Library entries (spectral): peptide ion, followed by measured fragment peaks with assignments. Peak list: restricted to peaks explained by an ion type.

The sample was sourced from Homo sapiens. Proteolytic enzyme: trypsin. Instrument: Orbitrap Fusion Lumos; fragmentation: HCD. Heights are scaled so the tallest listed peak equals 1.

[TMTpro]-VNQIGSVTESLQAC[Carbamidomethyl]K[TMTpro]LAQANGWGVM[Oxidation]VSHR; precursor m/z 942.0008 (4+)
175.119 : 0.19 y1, 300.119 : 0.20 internal-TES-H2O, 305.214 : 0.14 cleaved tag, 318.129 : 0.11 internal-TES, 399.210 : 0.18 y3, 404.283 : 0.26 b1, 518.326 : 0.18 b2, 645.314 : 0.14 y5,
646.385 : 1.00 b3, 737.406 : 0.21 y7-CH4SO, 759.469 : 0.56 b4, 801.403 : 0.29 y7, 816.490 : 0.28 b5, 885.512 : 0.51 b6-H2O, 903.522 : 0.51 b6, 980.506 : 0.13 y9-CH4SO,
984.579 : 0.15 b7-H2O, 987.537 : 0.13 y15 2+, 1002.589 : 0.52 b7, 1035.552 : 0.11 y16-CH4SO 2+, 1044.503 : 0.22 y9, 1067.548 : 0.17 y16 2+, 1071.072 : 0.15 y17-CH4SO 2+, 1094.551 : 0.23 y17-NH3 2+,
1103.070 : 0.28 y17 2+, 1103.641 : 0.18 b8, 1112.617 : 0.12 b15 2+, 1165.585 : 0.22 y11-CH4SO, 1223.643 : 0.12 y19 2+, 1229.585 : 0.26 y11, 1232.682 : 0.16 b9, 1235.159 : 0.15 y20-CH4SO 2+,
1267.156 : 0.12 y20 2+, 1293.643 : 0.21 y12-CH4SO, 1301.703 : 0.17 b10-H2O, 1357.641 : 0.16 y12, 1364.683 : 0.17 y13-CH4SO, 1382.201 : 0.12 y22 2+, 1414.782 : 0.11 b11-H2O, 1428.678 : 0.17 y13
Assignment confidence: 99%

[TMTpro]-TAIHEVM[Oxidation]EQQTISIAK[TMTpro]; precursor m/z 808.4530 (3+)
110.071 : 0.17 immonium H, 305.214 : 0.08 cleaved tag, 364.225 : 0.36 b4 2+, 405.144 : 0.06 internal-M[Oxidation]EQ, 406.262 : 0.06 b1, 428.746 : 0.71 b5 2+, 451.320 : 0.53 y1, 477.299 : 0.18 b2,
478.280 : 0.39 b6 2+, 522.357 : 0.89 y2, 551.798 : 0.52 b7 2+, 590.383 : 0.47 b3, 616.319 : 0.34 b8 2+, 635.441 : 0.34 y3, 680.349 : 0.45 b9 2+, 699.449 : 0.06 a4,
722.473 : 1.00 y4, 727.443 : 0.28 b4, 744.378 : 0.31 b10 2+, 785.896 : 0.45 b11-H2O 2+, 794.902 : 0.09 b11 2+, 835.557 : 0.41 y5, 856.484 : 0.33 b5, 885.955 : 0.13 b13-H2O 2+,
936.604 : 0.37 y6, 955.553 : 0.34 b6, 1038.589 : 0.07 b7-CH4SO, 1047.637 : 0.07 y7-NH3, 1064.662 : 0.15 y7, 1102.590 : 0.10 b7, 1167.633 : 0.07 b8-CH4SO, 1175.696 : 0.06 y8-NH3,
1231.627 : 0.10 b8, 1321.761 : 0.07 y9, 1359.688 : 0.06 b9
Assignment confidence: 99%